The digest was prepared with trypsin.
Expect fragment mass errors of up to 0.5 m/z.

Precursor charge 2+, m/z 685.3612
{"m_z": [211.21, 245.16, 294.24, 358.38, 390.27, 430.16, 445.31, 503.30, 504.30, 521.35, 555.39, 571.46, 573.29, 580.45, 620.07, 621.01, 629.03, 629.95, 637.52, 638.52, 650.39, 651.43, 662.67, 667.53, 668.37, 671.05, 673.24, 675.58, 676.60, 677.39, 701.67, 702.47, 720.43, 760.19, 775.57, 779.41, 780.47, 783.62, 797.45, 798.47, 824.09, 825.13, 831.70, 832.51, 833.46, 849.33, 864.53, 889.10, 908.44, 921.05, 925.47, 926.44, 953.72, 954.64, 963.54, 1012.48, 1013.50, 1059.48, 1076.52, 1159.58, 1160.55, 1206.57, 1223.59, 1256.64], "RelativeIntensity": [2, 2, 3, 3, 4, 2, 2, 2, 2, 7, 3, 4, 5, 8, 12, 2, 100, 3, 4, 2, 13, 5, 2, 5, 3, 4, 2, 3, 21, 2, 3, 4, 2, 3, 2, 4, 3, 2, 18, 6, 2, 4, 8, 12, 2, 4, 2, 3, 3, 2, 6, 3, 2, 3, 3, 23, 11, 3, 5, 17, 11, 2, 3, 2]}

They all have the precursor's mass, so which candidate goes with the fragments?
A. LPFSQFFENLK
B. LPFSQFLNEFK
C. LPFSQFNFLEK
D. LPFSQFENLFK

Pick D, LPFSQFENLFK.

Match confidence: high, 99%
Assignments:
b2: 211.21
y2: 294.24
b4: 445.31
y4-H2O: 503.30
y4: 521.35
b5-H2O: 555.39
b5: 573.29
y9^2: 580.45
y10-H2O^2: 620.07
y10^2: 629.03
y5: 650.39
y5 isotope: 651.43
precursor-H2O^2: 676.60
b6-H2O: 702.47
b6: 720.43
y6-H2O: 779.41
y6: 797.45
y6 isotope: 798.47
b7-NH3: 832.51
b7-NH3 isotope: 833.46
b7: 849.33
y7-NH3: 908.44
y7: 925.47
y7 isotope: 926.44
b8: 963.54
y8: 1012.48
y8 isotope: 1013.50
b9-NH3: 1059.48
b9: 1076.52
y9: 1159.58
y9 isotope: 1160.55
b10-NH3: 1206.57
b10: 1223.59
y10: 1256.64